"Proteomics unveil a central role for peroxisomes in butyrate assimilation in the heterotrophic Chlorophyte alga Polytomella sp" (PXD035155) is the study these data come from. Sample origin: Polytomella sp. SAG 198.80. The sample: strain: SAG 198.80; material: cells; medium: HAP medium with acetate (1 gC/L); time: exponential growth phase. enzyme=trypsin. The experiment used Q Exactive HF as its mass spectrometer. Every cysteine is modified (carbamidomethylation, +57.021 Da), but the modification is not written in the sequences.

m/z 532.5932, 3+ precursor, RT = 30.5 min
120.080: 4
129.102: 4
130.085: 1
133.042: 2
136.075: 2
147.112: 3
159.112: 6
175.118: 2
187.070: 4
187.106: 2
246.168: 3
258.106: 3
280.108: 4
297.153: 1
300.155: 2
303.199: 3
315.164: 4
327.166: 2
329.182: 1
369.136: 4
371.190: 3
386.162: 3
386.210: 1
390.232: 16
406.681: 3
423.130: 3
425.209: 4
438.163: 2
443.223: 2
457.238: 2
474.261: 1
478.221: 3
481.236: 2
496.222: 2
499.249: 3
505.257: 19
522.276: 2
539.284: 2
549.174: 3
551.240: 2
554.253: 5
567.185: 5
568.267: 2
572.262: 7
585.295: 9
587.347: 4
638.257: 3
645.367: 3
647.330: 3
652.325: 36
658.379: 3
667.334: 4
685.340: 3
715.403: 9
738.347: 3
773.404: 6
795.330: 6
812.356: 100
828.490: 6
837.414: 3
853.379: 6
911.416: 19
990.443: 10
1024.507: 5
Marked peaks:
147.11: y1
303.20: y3
390.23: y4
505.26: y5
652.33: y6
812.36: y7
406.68: y7^2
911.42: y8
1024.51: y9
187.11: b2
315.16: b3
443.22: b5
572.26: b6
685.34: b7
129.10: y1-H2O
130.09: y1-NH3
795.33: y7-NH3
568.27: y10-H2O^2
297.15: b3-H2O
425.21: b5-H2O
554.25: b6-H2O
667.33: b7-H2O
159.11: a2
187.07: internal GE
258.11: internal AGE
300.16: internal GEL
371.19: internal AGEL
386.16: internal QAGE
423.13: internal CFD
120.08: immonium F
133.04: immonium C(cam)
Ranking: {"SVQAGELVCFDSGVK": "very strong, 99%"}
Precursor mass error: -5.2 ppm
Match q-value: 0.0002